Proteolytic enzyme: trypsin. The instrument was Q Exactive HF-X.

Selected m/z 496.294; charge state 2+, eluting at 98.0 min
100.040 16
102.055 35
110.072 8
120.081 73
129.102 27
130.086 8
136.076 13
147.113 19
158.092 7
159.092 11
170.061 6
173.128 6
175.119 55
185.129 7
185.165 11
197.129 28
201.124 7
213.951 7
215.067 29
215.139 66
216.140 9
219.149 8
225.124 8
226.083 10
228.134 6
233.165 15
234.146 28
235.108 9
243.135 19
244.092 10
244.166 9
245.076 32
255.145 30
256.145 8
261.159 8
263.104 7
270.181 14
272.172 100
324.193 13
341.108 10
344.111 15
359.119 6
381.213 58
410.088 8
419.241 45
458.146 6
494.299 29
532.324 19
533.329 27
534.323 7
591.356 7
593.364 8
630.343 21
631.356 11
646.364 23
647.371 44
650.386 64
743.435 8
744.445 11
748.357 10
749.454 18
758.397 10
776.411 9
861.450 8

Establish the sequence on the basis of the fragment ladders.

Neutral precursor mass: 990.573 Da, from m/z 496.294 at charge 2+.

Beginning at water plus a proton (19.018), read the y ions from the C-terminus:
y1 147.113: +128.095 = K
y2 234.146: +87.033 = S
y3 381.213: +147.067 = F
y4 494.299: +113.086 = L/I
y5 593.364: +99.065 = V
y6 650.386: +57.022 = G
y7 749.454: +99.068 = V
Difference between MH+ and the last y ion: 242.13 = maybe E + L/I, or K + N; order not shown

Combined: <242.13>VGVLFSK. These steps give only the mass of each gap. Mass does not tell L from I, so L stands for either.

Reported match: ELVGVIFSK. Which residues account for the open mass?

Gap 242.13 -> EL (242.127)
The whole peptide comes to 990.575 Da, against 990.573 measured.

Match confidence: 99%
Fragment annotation:
a1	102.055
immonium F	120.081
y1-H2O	129.102
y1-NH3	130.086
y1	147.113
a2	215.139
b2-H2O	225.124
y2	234.146
b2	243.135
internal-LVG	270.181
b3-H2O	324.193
y3	381.213
y4	494.299
y5	593.364
y6	650.386
y7	749.454